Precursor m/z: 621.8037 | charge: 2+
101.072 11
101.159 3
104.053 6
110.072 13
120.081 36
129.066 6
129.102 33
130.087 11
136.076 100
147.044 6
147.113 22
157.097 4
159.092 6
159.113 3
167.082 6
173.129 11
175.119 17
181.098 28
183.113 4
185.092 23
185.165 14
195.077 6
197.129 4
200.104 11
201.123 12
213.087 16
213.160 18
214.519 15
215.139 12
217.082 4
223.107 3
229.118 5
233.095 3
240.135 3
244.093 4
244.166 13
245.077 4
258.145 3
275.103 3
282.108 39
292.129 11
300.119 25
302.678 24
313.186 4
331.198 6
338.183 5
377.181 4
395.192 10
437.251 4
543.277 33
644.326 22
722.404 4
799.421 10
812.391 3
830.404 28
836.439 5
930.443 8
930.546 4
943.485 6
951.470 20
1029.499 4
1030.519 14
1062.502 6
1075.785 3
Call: DPSLWTPDSPK
Reliability: very strong
Molecular formula: C56H83N13O19; Mass error: +0.0 ppm; Explained intensity: 40%; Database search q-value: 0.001; Neutral mass: 1241.593 Da
Peak identities:
mz,ion
147.113,y1
244.166,y2
331.198,y3
543.277,y5
644.326,y6
830.404,y7
943.485,y8
1030.519,y9
213.087,b2
300.119,b3
129.102,y1-H2O
130.087,y1-NH3
313.186,y3-H2O
812.391,y7-H2O
195.077,b2-H2O
282.108,b3-H2O
395.192,b4-H2O
185.092,a2
159.092,Imm-W

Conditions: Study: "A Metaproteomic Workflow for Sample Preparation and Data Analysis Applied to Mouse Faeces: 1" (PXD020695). The peptides result from digestion with trypsin. Run on Q Exactive HF, fragmented with HCD.